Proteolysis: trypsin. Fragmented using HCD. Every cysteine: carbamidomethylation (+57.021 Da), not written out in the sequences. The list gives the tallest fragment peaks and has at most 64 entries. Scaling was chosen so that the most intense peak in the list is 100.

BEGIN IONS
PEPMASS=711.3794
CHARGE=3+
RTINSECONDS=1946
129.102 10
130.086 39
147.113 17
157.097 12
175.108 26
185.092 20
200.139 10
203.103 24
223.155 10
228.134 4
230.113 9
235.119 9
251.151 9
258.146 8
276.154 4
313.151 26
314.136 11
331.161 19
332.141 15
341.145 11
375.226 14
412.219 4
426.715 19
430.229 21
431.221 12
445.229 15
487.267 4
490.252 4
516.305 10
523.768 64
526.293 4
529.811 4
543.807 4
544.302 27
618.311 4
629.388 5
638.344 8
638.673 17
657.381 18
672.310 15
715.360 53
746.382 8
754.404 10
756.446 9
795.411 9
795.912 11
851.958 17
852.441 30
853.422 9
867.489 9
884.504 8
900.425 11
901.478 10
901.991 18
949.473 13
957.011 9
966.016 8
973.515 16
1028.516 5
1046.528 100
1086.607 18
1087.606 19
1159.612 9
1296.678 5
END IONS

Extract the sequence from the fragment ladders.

With m/z 711.3794 and charge 3+, the precursor has a neutral mass of 2131.116 Da.

y ladder as read from the C-terminus, with water plus a proton (19.018) as the base:
y1 147.113: +128.095 = K
y2 276.154: +129.041 = E
y3 375.226: +99.072 = V
y4 490.252: +115.026 = D
y5 618.311: +128.059 = Q
y6 715.360: +97.049 = P
y8 949.473: +234.113 = possibly A + Y, or F + S, or H + P (order not shown)
y9 1046.528: +97.055 = P
y10 1159.612: +113.084 = L/I
y11 1296.678: +137.066 = H
Delta (MH+ - last y): 835.45 = unidentified residues

Reading the b ions from the N-terminus, with a proton (1.007) as the start:
b2 203.103: +202.096 = possibly A + M, or T + T (order not shown)
b3 331.161: +128.058 = Q
b4 430.229: +99.068 = V
b ion 973.515: +543.286 = unidentified residues
b ion 1086.607: +113.092 = L/I

The complement of y 1296.678 lies 406.22 from b 430.229: unidentified residues

Together the steps give [202.096]QV[406.22]HLP[234.113]PQDVEK, with each open stretch written as its mass. Read L as L or I.

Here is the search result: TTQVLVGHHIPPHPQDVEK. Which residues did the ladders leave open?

The gap of 202.096 is TT, calculated 202.095.
The gap of 406.22 is LVGH, calculated 406.233.
The gap of 234.113 is PH, calculated 234.112.
Total: 2131.117 Da calculated, 2131.116 Da from the precursor.

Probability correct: 99%
Interpreted peaks: 129.102 y1-H2O | 130.086 y1-NH3 | 147.113 y1 | 157.097 internal VG | 175.108 a2 | 185.092 b2-H2O | 200.139 internal QV-CO | 203.103 b2 | 223.155 internal HI-CO | 228.134 internal QV | 230.113 internal TQ | 235.119 internal PH | 251.151 internal HI | 258.146 y2-H2O | 276.154 y2 | 313.151 b3-H2O | 314.136 b3-NH3 | 331.161 b3 | 341.145 internal PQD | 375.226 y3 | 412.219 b4-H2O | 426.715 y7++ | 430.229 b4 | 445.229 internal GHHI | 487.267 b9++ | 490.252 y4 | 523.768 y9++ | 526.293 b5-NH3 | 543.807 b10++ | 618.311 y5 | 672.310 internal PPHPQD | 715.360 y6 | 795.411 y14++ | 795.912 y14++ isotope | 851.958 y15++ | 949.473 y8 | 957.011 y17-NH3++ | 973.515 b9 | 1028.516 y9-H2O | 1046.528 y9 | 1086.607 b10 | 1087.606 b10 isotope | 1159.612 y10 | 1296.678 y11